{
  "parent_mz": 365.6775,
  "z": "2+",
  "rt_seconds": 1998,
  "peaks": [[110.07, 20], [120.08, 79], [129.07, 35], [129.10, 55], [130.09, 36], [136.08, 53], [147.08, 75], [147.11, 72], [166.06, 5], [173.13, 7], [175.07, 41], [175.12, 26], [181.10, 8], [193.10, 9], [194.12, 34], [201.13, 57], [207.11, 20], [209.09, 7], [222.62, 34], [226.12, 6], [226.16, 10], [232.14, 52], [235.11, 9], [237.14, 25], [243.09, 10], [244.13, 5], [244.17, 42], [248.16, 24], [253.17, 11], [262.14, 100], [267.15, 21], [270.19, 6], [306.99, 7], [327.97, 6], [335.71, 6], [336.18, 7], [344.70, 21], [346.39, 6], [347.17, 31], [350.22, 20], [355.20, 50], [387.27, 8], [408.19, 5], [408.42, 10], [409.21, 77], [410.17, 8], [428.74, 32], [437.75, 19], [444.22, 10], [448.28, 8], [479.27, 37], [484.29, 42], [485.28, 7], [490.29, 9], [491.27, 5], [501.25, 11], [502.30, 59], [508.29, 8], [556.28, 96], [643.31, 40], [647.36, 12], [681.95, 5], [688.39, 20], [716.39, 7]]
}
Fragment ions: 147.11 (y_1 +K), 262.14 (y_2 +D), 409.21 (y_3 +F), 556.28 (y_4 +F), 643.31 (y_5 +S), 175.07 (b_2 +SS), 129.10 (y_1-H2O), 130.09 (y_1-NH3), 244.13 (y_2-H2O), 147.08 (a_2), 120.08 (imm. F)
Putative peptide: SSFFDK
Estimated confidence: 0.98
PTMs: none
Theoretical neutral mass: 729.3334 Da
Precursor error: +9.7 ppm
Explained intensity: 40%
Measured neutral mass: 729.340 Da

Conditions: Source organism: Homo sapiens. MS2 fragmentation method: HCD.